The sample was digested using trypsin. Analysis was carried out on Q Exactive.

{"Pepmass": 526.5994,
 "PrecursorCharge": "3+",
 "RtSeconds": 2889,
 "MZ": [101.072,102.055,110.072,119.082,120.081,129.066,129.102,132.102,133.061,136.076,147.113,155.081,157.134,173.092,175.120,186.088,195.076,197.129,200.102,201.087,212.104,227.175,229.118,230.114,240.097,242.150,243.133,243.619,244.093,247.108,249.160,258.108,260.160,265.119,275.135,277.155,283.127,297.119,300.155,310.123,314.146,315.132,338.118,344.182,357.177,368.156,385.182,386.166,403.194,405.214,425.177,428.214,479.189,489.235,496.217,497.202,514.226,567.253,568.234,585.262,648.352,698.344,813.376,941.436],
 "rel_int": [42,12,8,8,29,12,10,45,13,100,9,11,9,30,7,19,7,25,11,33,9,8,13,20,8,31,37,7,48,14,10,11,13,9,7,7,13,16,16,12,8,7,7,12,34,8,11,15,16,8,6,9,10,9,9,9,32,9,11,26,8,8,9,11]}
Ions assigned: y1+ +L (132.102), y2+ +Q (260.160), b2+ +AE (201.087), b3+ +G (258.108), b4+ +Q (386.166), b5+ +Q (514.226), b6+ +A (585.262), b7+ +L (698.344), b8+ +D (813.376), b9+ +Q (941.436), y2-H2O+ (242.150), y2-NH3+ (243.133), y3-NH3+ (344.182), b3-H2O+ (240.097), b4-H2O+ (368.156), b5-H2O+ (496.217), b5-NH3+ (497.202), b6-H2O+ (567.253), b6-NH3+ (568.234), a2+ (173.092), a3+ (230.114), int(GQ) (186.088), int(QA) (200.102), int(LD) (229.118), int(DQ) (244.093), int(YT-H2O) (247.108), int(LY-CO) (249.160), int(YT) (265.119), int(LY) (277.155), int(EGQ-H2O) (297.119), int(ALD) (300.155), int(GQQ) (314.146), int(EGQ) (315.132), int(LDQ) (357.177), int(GQQA) (385.182), int(QLY) (405.214), int(QALD) (428.214), immonium Q (101.072), immonium E (102.055), immonium Y (136.076)
Leading candidate: AEGQQALDQLYTQL
Chance of being right: 99%
Other possibilities: none
Modifications: none; Calculated mass: 1576.7733 Da; Mass error: +1.9 ppm; Bond coverage: 10 of 13; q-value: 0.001; Precursor neutral mass: 1576.776 Da; Peptide ends: one end was not made by the enzyme; Residues whose order the peaks leave open: A1-E2, L10-T12